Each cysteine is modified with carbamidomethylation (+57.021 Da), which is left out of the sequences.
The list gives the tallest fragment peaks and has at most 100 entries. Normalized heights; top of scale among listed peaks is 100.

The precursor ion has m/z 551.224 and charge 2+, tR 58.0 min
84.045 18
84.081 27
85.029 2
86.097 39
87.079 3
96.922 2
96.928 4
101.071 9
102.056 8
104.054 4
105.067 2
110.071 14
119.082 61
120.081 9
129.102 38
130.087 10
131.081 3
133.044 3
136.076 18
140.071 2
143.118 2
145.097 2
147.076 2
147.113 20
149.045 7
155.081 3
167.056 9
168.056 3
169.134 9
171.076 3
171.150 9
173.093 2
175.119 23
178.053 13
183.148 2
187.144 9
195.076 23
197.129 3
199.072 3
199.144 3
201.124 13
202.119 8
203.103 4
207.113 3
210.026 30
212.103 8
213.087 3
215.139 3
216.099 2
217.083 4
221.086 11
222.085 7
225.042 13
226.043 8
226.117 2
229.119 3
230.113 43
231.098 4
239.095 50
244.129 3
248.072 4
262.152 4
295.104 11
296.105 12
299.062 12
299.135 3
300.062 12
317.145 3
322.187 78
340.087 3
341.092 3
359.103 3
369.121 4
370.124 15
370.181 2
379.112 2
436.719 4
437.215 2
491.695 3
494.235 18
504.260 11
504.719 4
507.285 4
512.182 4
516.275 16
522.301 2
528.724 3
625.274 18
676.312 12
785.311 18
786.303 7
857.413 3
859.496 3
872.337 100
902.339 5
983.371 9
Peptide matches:
- TQSCMGDFR (99%)
Modifications: only the fixed ones
Theoretical neutral mass: 1100.4379 Da
Share of listed intensity explained: 36%
From protein: Protein clueless (clu, A1ZAB5)
Protein's organism: Drosophila melanogaster
Neutral mass: 1100.433 Da
Order not fixed by the main ion series: T1-Q2
Marked peaks: y1 = 175.119, y2 = 322.187, y3 = 437.215, y4 = 494.235, y5 = 625.274, y6 = 785.311, y7 = 872.337, b2 = 230.113, b3 = 317.145, y8-NH3 = 983.371, y8-H2O++ = 491.695, b2-H2O = 212.103, b2-NH3 = 213.087, b3-H2O = 299.135, a2 = 202.119, internal-SCM = 379.112, imm Q-NH3 = 84.045, imm Q = 101.071, imm M = 104.054, imm F = 120.081, imm C(cam) = 133.044

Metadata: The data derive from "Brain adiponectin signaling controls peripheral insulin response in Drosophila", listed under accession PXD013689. Taxon: Drosophila melanogaster. Sample conditions: material: whole larvae lysate; extract: anti-Myc immunoprecipitation. Proteins were proteolysed with trypsin. What were the spectra measured on? Q Exactive.